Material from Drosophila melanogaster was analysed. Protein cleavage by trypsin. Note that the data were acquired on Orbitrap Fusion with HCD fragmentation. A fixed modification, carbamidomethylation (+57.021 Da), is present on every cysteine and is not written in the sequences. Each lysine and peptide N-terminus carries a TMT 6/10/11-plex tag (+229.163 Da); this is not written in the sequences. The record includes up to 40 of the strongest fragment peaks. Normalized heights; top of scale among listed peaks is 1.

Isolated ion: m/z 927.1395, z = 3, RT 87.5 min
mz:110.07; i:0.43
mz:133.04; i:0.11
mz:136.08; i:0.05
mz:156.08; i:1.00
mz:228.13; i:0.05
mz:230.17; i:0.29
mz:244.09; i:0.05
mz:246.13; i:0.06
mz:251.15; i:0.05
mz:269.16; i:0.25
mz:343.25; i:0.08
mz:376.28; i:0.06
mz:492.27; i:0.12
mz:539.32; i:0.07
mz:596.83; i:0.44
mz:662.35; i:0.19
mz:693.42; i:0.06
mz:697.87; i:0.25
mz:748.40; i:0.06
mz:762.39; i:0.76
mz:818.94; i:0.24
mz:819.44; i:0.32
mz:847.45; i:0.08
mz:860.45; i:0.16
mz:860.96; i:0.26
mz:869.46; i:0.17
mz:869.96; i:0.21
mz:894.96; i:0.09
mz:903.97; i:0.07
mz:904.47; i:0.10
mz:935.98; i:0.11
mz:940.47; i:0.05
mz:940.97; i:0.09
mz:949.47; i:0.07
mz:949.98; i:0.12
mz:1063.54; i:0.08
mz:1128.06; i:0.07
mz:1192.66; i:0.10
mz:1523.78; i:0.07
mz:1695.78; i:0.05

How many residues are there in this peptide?
Its length is 20 residues.

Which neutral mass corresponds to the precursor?
(m/z − 1.00728) × 3 = 2778.397 Da.

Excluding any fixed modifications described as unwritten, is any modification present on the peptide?
No.

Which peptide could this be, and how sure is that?
1. FDKVEDMAELTCLNEASVLH (almost certain, 99%)

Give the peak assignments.
immonium H = 110.07; immonium C(cam) = 133.04; y1 = 156.08; y4^2+ = 228.13; whole tag = 230.17; int(NE) = 244.09; y2-18 = 251.15; y2 = 269.16; b2 = 492.27; b5^2+ = 539.32; b6^2+ = 596.83; b7^2+ = 662.35; b8^2+ = 697.87; b9^2+ = 762.39; b10^2+ = 818.94; b10^2+ iso1 = 819.44; b11-18^2+ = 860.45; b11-18^2+ iso1 = 860.96; b11^2+ = 869.46; b11^2+ iso1 = 869.96; b12-18^2+ = 940.47; b12-18^2+ iso1 = 940.97; b12^2+ = 949.47; b12^2+ iso1 = 949.98; b6 = 1192.66; b9 = 1523.78

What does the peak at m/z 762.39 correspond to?
Identity of m/z 762.39: b9^2+ - the first 9 residues (FDKVEDMAE), charge 2+.

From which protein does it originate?
Myosin heavy chain, non-muscle (zip, Q99323), residues 131 to 150; it is shared, with other genes numbering 3.

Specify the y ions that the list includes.
y1, y2 and y4.